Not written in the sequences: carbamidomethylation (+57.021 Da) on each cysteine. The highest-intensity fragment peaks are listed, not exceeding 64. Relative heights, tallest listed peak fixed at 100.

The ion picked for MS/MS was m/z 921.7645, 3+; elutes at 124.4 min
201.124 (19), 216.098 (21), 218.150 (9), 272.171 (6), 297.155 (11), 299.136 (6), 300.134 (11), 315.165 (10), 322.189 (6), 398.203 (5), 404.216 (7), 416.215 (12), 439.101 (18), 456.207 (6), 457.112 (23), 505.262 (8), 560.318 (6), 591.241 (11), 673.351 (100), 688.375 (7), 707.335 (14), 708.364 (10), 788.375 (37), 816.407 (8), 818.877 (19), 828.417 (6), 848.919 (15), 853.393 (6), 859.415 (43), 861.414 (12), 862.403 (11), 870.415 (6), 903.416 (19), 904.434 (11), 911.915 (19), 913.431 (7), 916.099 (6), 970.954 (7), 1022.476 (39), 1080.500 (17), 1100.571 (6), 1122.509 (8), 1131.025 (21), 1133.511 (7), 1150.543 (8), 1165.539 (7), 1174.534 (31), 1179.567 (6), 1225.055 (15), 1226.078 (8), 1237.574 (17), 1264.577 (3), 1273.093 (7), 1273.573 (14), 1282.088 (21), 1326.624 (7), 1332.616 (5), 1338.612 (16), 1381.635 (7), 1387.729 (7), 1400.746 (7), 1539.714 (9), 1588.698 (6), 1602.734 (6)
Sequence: VTNTSTGYLSHTYTSQYADPATGEAK
Reliability: confident
Competing matches: none in contention
PTMs: none
Elemental formula: C119H179N31O45
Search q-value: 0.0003
Neutral mass: 2762.272 Da
Peptide ends: one end was not made by the enzyme
Residues the ladder does not order: G7-H11, T12-Y13, P20-A21, G23-E24, A25-K26
What each peak is: 218.150 [y2 +AK]; 404.216 [y4 +GE]; 505.262 [y5 +T]; 673.351 [y7 +PA]; 788.375 [y8 +D]; 859.415 [y9 +A]; 1022.476 [y10 +Y]; 1150.543 [y11 +Q]; 1237.574 [y12 +S]; 1338.612 [y13 +T]; 1602.734 [y15 +TY]; 1080.500 [y20++]; 1131.025 [y21++ +T]; 1174.534 [y22++ +S]; 1225.055 [y23++ +T]; 1282.088 [y24++ +N]; 1332.616 [y25++ +T]; 201.124 [b2 +VT]; 315.165 [b3 +N]; 416.215 [b4 +T]; 1273.573 [b24++]; 1133.511 [y11-NH3]; 1122.509 [y21-NH3++]; 1165.539 [y22-H2O++]; 1273.093 [y24-H2O++]; 297.155 [b3-H2O]; 398.203 [b4-H2O]; 862.403 [b16-H2O++]; 1264.577 [b24-H2O++]; 916.099 [precursor-NH3+++]; 216.098 [int TN]; 456.207 [int PATGE]

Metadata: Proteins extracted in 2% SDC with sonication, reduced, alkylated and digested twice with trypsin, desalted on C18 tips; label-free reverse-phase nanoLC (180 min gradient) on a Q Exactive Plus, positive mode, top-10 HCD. The sample: organism: Synechococcus; treatment: cyanophage infection. Enzyme: trypsin. Fragmented using HCD.